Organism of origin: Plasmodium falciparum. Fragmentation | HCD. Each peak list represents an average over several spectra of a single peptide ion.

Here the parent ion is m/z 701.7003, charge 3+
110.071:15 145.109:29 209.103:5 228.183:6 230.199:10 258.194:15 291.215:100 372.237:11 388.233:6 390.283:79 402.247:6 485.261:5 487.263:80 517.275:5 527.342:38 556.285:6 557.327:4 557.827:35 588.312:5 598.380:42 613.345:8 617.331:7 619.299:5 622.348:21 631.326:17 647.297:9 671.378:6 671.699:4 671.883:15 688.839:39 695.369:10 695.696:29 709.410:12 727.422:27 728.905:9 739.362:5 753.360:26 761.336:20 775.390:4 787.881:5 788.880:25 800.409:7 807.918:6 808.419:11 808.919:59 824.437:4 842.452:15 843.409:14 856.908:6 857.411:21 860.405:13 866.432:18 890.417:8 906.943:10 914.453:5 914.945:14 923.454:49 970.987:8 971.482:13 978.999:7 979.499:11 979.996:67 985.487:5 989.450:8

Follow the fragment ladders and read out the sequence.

The neutral mass calculated from the precursor m/z 701.7003 and charge 3+ is 2102.079 Da.

y ions read from the C-terminal end; the starting point is water plus a proton (19.018):
y1 291.215: +272.197 = K(+144.10)
y2 390.283: +99.068 = V
y3 527.342: +137.059 = H
y4 598.380: +71.038 = A
y5 727.422: +129.042 = E
y6 842.452: +115.030 = D
Last y ion to whole peptide (MH+): 1260.63 = a gap of unknown composition

b ladder (N-terminus first), start = proton (1.007):
b1 258.194: +257.187 = L/I with the terminal +144.10
b2 372.237: +114.043 = N
b3 487.263: +115.026 = D
b? 647.297: +160.034 = tentatively C + G, order unknown
b? 761.336: +114.039 = N
b? 860.405: +99.069 = V
b? 989.450: +129.045 = E

Across the two ladders, b 989.450 to the complement of y 842.452: 272.19 = K(+144.10)

These singly charged ions give only part of the sequence: (+144.10)-LND(160.034 Da)NVEK(+144.10)DEAHVK(+144.10). L is written for L/I.

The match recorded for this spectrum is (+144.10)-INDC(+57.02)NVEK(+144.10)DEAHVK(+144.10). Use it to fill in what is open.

- C(+57.02): calculated 160.031, observed 160.034
Whole peptide: calculated 2102.079 Da, measured 2102.079.

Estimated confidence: 99%
Assigned peaks: imm H = 110.071; cleaved tag = 145.109; int(AH) = 209.103; a1 = 230.199; b1 = 258.194; y1 = 291.215; b2 = 372.237; int(K(+144.10)D) = 388.233; y2 = 390.283; int(EK(+144.10)) = 402.247; b3 = 487.263; int(EK(+144.10)D) = 517.275; y3 = 527.342; y7^2 = 557.827; int(K(+144.10)DEA) = 588.312; y4 = 598.380; y8-18^2 = 613.345; a4 = 619.299; y8^2 = 622.348; b8^2 = 631.326; b4 = 647.297; y9^2 = 671.883; b9^2 = 688.839; prec-18^3 = 695.696; y5-18 = 709.410; y5 = 727.422; y10^2 = 728.905; b10^2 = 753.360; b5 = 761.336; b11^2 = 788.880; y11-17^2 = 800.409; y11^2 = 808.919; y6-18 = 824.437; y6 = 842.452; b12^2 = 857.411; b6 = 860.405; y12^2 = 866.432; b13^2 = 906.943; y13-18^2 = 914.453; y13-17^2 = 914.945; y13^2 = 923.454; b7 = 989.450